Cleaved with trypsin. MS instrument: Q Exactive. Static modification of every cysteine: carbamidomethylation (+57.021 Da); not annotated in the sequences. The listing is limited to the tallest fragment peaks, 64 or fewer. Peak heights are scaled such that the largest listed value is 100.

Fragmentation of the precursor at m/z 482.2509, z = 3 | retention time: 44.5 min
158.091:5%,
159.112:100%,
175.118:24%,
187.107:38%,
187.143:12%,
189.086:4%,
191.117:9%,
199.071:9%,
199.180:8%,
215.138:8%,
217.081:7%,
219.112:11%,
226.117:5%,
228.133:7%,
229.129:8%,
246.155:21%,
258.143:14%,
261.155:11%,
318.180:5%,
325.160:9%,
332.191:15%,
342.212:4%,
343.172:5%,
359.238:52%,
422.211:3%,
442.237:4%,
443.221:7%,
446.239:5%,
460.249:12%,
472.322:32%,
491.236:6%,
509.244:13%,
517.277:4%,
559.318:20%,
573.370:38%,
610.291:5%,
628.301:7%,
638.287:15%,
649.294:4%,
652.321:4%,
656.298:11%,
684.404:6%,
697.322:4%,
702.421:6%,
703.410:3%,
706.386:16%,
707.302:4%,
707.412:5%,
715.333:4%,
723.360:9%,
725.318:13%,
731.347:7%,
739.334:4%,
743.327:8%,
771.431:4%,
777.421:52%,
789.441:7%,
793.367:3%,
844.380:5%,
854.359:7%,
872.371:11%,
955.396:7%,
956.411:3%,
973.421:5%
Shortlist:
1. EGRPSESETLIAR (0.99)
Precursor mass error: -0.6 ppm | Matched intensity: 46% | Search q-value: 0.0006 | Measured neutral mass: 1443.731 Da
Peak identities: y1-NH3 = 158.091 | y1 = 175.118 | internal-TL-CO = 187.143 | internal-SE-CO = 189.086 | internal-SE-H2O = 199.071 | internal-TL = 215.138 | internal-SE = 217.081 | y2-NH3 = 229.129 | y2 = 246.155 | b3-H2O = 325.160 | y3-NH3 = 342.212 | b3 = 343.172 | y3 = 359.238 | b4-H2O = 422.211 | y4 = 472.322 | b5-H2O = 509.244 | y5 = 573.370 | a6 = 628.301 | b6-H2O = 638.287 | b6 = 656.298 | y6-H2O = 684.404 | a7 = 715.333 | b7-H2O = 725.318 | b7 = 743.327 | y7-H2O = 771.431 | y7 = 789.441 | a8 = 844.380 | b8-H2O = 854.359 | b8 = 872.371 | b9 = 973.421